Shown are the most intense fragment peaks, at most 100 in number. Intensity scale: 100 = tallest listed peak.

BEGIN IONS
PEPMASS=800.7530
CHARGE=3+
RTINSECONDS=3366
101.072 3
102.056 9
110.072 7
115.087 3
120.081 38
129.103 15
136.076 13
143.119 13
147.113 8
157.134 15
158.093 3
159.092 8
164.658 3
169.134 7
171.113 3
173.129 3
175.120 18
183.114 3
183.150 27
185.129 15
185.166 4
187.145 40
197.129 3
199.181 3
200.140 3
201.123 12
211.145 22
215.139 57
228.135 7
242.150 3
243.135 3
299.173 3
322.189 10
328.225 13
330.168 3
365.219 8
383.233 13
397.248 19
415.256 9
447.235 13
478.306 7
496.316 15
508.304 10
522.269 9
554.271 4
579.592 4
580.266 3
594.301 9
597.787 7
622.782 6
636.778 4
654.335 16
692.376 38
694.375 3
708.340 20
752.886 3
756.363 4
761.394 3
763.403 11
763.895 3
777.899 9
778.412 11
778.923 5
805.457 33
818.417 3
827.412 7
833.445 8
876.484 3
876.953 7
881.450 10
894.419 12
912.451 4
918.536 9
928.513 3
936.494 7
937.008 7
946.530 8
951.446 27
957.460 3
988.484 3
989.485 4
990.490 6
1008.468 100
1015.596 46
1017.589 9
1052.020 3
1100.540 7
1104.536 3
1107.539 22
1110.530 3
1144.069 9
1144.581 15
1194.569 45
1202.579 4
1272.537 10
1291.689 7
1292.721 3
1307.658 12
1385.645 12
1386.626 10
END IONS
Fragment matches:
175.120 → y1 +R
447.235 → y4 +GSQ
594.301 → y5 +F
708.340 → y6 +N
894.419 → y7 +W
951.446 → y8 +G
1008.468 → y9 +G
1107.539 → y10 +V
554.271 → y10 2+
1194.569 → y11 +S
597.787 → y11 2+
1307.658 → y12 +L
654.335 → y12 2+
761.394 → y14 2+ +TL
158.093 → y1-NH3
752.886 → y14-NH3 2+
328.225 → int TLL
415.256 → int TLLS
101.072 → immonium Q
120.081 → immonium F
159.092 → immonium W
Match: [+42.0106]-NRNPNLKTLLSVGGWNFGSQR - fairly high
Formula: C105H166N34O31
Error: -3.6 ppm
Matched intensity: 33%
Backbone bonds with an ion: 11 of 20
Organism: Homo sapiens
Measured neutral mass: 2399.237 Da
Probable co-eluting peptide: IANDNSLNHEYLPILGLAEFR, charge 3, m/z 800.42; its peaks: b2 185.129, b3 299.173, y2 322.189, y4 522.269, y6 692.376, y7 805.457, y9 1015.596

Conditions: The biological source of the sample is Homo sapiens. Conditions of this sample: material: macrophage secretome; strain: primary macrophages; method: LC-MS/MS, Q Exactive. Enzyme used for proteolysis: trypsin. How were the ions fragmented? By HCD.